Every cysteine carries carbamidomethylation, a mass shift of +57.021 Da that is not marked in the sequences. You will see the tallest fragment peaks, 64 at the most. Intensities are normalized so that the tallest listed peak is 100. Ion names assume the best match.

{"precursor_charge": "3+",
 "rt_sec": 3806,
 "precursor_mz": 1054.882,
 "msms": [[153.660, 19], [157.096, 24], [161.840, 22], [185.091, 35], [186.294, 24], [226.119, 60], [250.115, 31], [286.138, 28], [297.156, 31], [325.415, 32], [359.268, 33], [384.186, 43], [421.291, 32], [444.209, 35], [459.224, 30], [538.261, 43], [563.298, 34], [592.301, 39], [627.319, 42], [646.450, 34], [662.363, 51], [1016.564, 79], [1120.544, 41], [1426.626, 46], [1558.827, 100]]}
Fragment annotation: 157.096 is a2; 185.091 is b2; 226.119 is internal PQ; 286.138 is internal PST; 297.156 is internal PQA; 359.268 is y3; 384.186 is b4; 444.209 is internal PSTSA; 538.261 is b6-H2O; 627.319 is b7; 1016.564 is y9; 1558.827 is y15
Candidate peptides:
* SPQATAAPVSHAVAASSAPSTSAVEASLEQIVK (tentative, 60%)
Measured neutral mass: 3161.624 Da

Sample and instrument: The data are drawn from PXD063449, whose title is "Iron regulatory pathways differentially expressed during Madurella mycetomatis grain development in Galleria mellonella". The biological material was derived from Madurella mycetomatis. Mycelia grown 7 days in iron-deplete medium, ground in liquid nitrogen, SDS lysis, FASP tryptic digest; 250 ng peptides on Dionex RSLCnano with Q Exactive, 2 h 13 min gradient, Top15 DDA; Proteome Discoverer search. The sample: strain: MM55; material: mycelia; treatment: iron limitation; time: 7 days; medium: iron-deplete yeast nitrogen base with glucose and glutamine, pH 6.5; extract: SDS lysate, FASP tryptic digest. Proteolytic enzyme: trypsin. Acquired on Q Exactive with HCD.